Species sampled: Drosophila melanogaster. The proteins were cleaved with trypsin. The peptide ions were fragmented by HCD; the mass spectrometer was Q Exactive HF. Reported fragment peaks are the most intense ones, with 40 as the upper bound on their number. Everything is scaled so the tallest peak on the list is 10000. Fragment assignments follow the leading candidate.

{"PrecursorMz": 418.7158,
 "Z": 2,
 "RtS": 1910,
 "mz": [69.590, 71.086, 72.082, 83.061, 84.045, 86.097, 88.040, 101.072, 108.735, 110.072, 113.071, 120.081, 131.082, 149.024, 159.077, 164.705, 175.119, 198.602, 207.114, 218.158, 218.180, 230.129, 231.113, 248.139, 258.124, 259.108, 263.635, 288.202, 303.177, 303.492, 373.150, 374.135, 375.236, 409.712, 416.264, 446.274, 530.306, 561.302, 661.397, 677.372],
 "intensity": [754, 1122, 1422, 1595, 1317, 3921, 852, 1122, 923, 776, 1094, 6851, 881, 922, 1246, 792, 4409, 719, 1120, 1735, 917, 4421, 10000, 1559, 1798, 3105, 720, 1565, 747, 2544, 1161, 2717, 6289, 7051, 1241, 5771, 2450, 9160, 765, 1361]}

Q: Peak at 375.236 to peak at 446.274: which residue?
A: gap=71.038; residue=alanine (A); residue mass=71.037

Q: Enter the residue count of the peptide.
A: It contains 7 residues.

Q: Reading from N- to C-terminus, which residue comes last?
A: Arginine (R).

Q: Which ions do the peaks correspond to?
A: 175.119 (y1 +R), 288.202 (y2 +I), 375.236 (y3 +S), 446.274 (y4 +A), 561.302 (y5 +D), 258.124 (b2-H2O), 259.108 (b2-NH3), 373.150 (b3-H2O), 374.135 (b3-NH3), 101.072 (a1), 248.139 (a2), 409.712 (p-H2O^2), 131.082 (int(AS-CO)), 159.077 (int(AS)), 84.045 (imm(Q-NH3)), 86.097 (imm(L/I)), 88.040 (imm(D)), 120.081 (imm(F))

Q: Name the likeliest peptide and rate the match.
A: QFDASIR, 99%

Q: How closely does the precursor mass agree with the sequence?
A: Theory gives m/z 418.7167; the error is then -2.1 ppm.

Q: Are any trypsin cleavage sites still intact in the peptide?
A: Missed cleavages: none.

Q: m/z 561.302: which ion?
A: The ion at m/z 561.302 is y5, corresponding to the last 5 residues (DASIR), charge 1+.